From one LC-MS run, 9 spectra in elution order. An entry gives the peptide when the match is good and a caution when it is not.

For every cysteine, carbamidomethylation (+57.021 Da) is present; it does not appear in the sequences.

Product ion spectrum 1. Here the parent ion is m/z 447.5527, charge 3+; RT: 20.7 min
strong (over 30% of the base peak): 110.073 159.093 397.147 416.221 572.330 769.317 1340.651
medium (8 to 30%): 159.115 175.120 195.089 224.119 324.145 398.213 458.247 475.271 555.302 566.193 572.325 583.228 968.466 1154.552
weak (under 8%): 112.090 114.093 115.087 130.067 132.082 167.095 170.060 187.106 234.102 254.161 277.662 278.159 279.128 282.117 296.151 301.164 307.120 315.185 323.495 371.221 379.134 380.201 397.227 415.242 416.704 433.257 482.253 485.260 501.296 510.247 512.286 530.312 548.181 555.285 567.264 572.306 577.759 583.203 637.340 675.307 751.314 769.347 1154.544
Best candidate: SVWHGSDPSGRR [very high, 99%]
Assignments: 110.073 Imm-H; 159.093 Imm-W; 159.115 a2; 175.120 y1; 187.106 b2; 277.662 y5-H2O++; 282.117 internal-HGS; 323.495 y9+++; 371.221 y3-NH3; 397.147 internal-HGSD; 398.213 internal-PSGR; 458.247 y4-NH3; 475.271 y4; 482.253 a4; 510.247 b4; 555.302 y5-NH3; 567.264 b5; 572.325 y5; 751.314 b7-H2O; 769.317 b7; 968.466 y9; 1154.544 y10

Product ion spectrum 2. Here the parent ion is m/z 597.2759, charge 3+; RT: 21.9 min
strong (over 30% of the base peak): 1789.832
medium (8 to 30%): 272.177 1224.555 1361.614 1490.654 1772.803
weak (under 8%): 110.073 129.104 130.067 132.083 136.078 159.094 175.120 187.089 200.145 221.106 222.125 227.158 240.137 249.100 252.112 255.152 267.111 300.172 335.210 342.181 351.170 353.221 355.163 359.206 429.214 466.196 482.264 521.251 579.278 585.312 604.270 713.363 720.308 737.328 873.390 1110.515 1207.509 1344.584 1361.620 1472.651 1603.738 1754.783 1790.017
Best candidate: WIEHNGYCQSRPSR [very high, 99%]
Assignments: 110.073 Imm-H; 136.078 Imm-Y; 159.094 Imm-W; 175.120 y1; 272.177 a2; 300.172 b2; 342.181 y3-NH3; 359.206 y3; 429.214 b3; 585.312 y5-NH3; 604.270 y10-NH3++; 713.363 y6-NH3; 720.308 b6-NH3; 737.328 b6; 873.390 y7-NH3; 1110.515 y9; 1224.555 y10; 1344.584 y11-NH3; 1361.614 y11; 1472.651 y12-H2O; 1490.654 y12; 1603.738 y13; 1789.832 prec

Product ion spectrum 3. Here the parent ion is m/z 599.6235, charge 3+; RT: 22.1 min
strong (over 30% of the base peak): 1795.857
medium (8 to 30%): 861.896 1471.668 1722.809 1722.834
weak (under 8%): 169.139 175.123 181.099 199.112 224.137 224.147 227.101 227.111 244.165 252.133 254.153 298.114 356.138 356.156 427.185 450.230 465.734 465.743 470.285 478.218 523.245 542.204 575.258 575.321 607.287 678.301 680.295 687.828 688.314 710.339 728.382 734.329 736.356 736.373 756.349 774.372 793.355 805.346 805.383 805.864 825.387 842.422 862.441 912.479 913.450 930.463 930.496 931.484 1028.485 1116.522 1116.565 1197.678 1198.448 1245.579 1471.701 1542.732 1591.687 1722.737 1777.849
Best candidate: no peptide assigned

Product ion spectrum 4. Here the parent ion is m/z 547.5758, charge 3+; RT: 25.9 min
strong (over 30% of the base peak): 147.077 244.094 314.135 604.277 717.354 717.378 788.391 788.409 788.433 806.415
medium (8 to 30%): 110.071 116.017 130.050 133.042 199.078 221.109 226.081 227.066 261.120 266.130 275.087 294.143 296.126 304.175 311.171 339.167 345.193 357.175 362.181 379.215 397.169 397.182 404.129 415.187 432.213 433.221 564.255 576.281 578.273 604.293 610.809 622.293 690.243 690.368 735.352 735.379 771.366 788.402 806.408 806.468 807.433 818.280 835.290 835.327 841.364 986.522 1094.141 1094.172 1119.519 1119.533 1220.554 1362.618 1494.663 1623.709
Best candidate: ENIQHLAPTDTCNQ [very high, 99%]
Assignments: 110.071 Imm-H; 130.050 y1-NH3; 133.042 Imm-C(cam); 147.077 y1; 226.081 b2-H2O; 227.066 b2-NH3; 244.094 b2; 261.120 y2; 296.126 internal-PTD-H2O; 314.135 internal-PTD; 339.167 b3-H2O; 357.175 b3; 404.129 y3-NH3; 604.277 b5-H2O; 610.809 b11++; 622.293 b5; 717.378 b6-H2O; 735.379 b6; 788.402 b7-H2O; 806.415 b7; 835.327 y7; 986.522 b9-H2O; 1119.533 b10; 1362.618 b12-H2O; 1494.663 b13

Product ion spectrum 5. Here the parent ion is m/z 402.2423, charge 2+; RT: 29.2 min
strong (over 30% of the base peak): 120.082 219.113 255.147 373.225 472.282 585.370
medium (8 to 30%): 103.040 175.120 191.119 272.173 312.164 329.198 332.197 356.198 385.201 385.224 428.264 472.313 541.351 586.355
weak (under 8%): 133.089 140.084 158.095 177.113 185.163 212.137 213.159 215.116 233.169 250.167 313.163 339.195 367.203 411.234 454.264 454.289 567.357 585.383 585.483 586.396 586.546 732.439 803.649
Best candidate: AFLVTPR [very high, 99%]
Assignments: 120.082 Imm-F; 158.095 y1-NH3; 175.120 y1; 185.163 internal-LV-CO; 191.119 a2; 213.159 internal-LV; 219.113 b2; 255.147 y2-NH3; 272.173 y2; 332.197 b3; 356.198 y3-NH3; 373.225 y3; 472.282 y4; 567.357 y5-H2O; 585.370 y5; 732.439 y6

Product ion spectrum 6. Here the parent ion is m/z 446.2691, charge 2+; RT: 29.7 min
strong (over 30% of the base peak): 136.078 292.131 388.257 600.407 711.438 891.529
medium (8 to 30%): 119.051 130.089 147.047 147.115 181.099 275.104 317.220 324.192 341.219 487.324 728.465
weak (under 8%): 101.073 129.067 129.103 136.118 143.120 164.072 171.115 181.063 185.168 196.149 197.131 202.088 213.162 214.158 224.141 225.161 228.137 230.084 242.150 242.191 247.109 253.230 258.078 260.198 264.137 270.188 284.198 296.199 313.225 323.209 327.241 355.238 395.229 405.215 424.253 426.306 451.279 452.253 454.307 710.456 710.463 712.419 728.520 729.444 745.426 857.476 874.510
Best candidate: YQLVAGIK [very high, 99%]
Assignments: 101.073 Imm-Q; 129.067 internal-AG; 129.103 y1-H2O; 130.089 y1-NH3; 136.078 Imm-Y; 143.120 internal-VA-CO; 147.115 y1; 171.115 internal-VA; 213.162 internal-LV; 214.158 internal-QL-CO; 228.137 internal-VAG; 242.150 internal-QL; 260.198 y2; 264.137 a2; 275.104 b2-NH3; 284.198 internal-LVA; 292.131 b2; 317.220 y3; 341.219 internal-QLV; 388.257 y4; 405.215 b3; 487.324 y5; 600.407 y6; 711.438 y7-NH3; 728.465 y7; 745.426 b7; 891.529 prec

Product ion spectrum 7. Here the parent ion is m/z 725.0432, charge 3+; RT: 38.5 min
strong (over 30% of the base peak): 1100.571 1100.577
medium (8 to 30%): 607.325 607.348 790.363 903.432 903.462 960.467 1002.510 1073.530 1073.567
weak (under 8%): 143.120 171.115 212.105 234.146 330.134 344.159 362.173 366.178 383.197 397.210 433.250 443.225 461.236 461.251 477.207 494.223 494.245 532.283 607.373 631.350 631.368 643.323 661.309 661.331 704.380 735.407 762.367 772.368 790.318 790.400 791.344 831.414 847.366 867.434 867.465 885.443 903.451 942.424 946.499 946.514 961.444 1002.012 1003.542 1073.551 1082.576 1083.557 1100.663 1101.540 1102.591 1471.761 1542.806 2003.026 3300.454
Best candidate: GIPTYVAEEIPGPNQPLYSK [very high, 99%]
Assignments: 143.120 a2; 171.115 b2; 234.146 y2; 344.159 internal-PTY-H2O; 362.173 internal-PTY; 366.178 internal-PGPN; 397.210 y3; 532.283 b5; 607.325 y11++; 607.348 y5; 631.350 b6; 735.407 y6; 831.414 b8; 946.499 y8; 960.467 b9; 1002.012 y18++; 1073.551 b10; 1082.576 y10-H2O; 1083.557 y10-NH3; 1100.571 y10; 1471.761 y13; 1542.806 y14; 2003.026 y18

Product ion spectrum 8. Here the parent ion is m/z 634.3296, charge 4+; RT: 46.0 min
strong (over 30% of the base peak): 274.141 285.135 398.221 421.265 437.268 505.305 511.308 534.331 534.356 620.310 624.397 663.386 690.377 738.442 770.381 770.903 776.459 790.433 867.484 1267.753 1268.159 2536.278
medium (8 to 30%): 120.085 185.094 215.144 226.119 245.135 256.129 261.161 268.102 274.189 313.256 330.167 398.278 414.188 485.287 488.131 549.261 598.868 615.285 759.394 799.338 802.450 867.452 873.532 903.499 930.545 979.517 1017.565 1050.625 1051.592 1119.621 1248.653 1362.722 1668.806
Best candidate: TTAIMADNIDKIETSGPLELFVR [high, 90%]
Assignments: 185.094 b2-H2O; 256.129 b3-H2O; 274.141 b3; 274.189 y2; 421.265 y3; 437.268 y7++; 534.331 y4; 663.386 y5; 759.394 b14++; 776.459 y6; 802.450 y14++; 873.532 y7; 930.545 y8; 1017.565 y9

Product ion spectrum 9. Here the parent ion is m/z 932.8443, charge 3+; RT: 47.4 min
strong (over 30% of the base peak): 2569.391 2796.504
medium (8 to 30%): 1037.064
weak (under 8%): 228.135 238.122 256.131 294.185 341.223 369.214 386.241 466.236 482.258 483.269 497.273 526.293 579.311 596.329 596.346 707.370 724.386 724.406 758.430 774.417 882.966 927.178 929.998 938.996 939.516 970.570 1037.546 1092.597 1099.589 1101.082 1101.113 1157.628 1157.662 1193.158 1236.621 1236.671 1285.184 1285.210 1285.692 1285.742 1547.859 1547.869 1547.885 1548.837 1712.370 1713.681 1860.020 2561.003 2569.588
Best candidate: LNPSALQPVLTDPTLHEVYLISTFK [very high, 99%]
Assignments: 228.135 b2; 256.131 internal-PSA; 294.185 y2; 369.214 internal-PSAL; 466.236 b5-NH3; 482.258 y4; 497.273 internal-PSALQ; 579.311 b6-NH3; 596.346 b6; 707.370 b7-NH3; 724.406 b7; 774.417 y13++; 927.178 prec-NH3+++; 929.998 y16-H2O++; 938.996 y16++; 970.570 y8; 1037.064 y18++; 1092.597 b20-H2O++; 1099.589 y9; 1101.082 y19++; 1157.628 y20++; 1193.158 y21++; 1236.671 y10; 1285.210 y23++; 1547.859 y13; 2569.391 y23; 2796.504 prec

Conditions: In terms of species, the sample is from Mus musculus. Mouse urinary proteins analysed by semiquantitative LC-MS/MS on a TripleTOF 5600. Sample details: material: urine. Proteins were proteolysed with trypsin. The experiment used TripleTOF 5600 as its mass spectrometer.